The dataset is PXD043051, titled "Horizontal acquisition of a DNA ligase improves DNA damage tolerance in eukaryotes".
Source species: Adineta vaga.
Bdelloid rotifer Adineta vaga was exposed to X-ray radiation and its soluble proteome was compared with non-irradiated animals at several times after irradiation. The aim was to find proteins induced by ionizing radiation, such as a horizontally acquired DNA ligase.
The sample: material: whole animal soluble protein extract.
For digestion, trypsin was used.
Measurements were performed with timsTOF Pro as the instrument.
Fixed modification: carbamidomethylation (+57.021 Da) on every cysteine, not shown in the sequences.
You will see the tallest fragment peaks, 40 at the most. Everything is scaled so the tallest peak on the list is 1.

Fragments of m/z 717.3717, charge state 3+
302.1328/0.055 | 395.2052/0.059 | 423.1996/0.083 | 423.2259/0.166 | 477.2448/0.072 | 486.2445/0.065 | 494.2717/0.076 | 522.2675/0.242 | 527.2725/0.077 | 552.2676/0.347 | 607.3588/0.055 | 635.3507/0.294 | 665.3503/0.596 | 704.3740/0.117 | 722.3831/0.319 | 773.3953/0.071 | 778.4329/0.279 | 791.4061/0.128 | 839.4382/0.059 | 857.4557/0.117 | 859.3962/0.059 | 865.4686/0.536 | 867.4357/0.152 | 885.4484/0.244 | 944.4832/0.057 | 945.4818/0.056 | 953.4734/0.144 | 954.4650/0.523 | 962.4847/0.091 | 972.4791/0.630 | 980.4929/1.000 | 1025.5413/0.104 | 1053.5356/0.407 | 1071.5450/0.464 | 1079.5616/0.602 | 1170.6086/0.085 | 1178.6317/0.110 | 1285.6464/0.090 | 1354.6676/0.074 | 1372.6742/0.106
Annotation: y3 (423.2259), y4 (552.2676), y5 (665.3503), y6 (778.4329), y7 (865.4686), y8 (980.4929), y9 (1079.5616), y10 (1178.6317), b4 (423.1996), b5 (522.2675), b6 (635.3507), b7 (722.3831), b8 (885.4484), b9 (972.4791), b10 (1071.5450), b11 (1170.6086), b12 (1285.6464), b13 (1372.6742), y8-18 (962.4847), b7-18 (704.3740), b8-18 (867.4357), b9-18 (954.4650), b10-18 (1053.5356), b10-18(2+) (527.2725), b13-18 (1354.6676), a4 (395.2052), a5 (494.2717), a6 (607.3588), a8 (857.4557), a9 (944.4832), internal-VDS (302.1328), a9 iso1 (945.4818)
Suggested sequence: GLDHVISYSVVDSLLEFEK
Probability: 99%
Elemental formula: C98H152N22O32 | Calculated mass: 2149.0943 Da | Precursor error: -0.5 ppm | Explained intensity: 92% | Cleavages seen: 13 of 18 | Neutral mass: 2149.093 Da | Order not shown by the fragments: G1-H4, F17-K19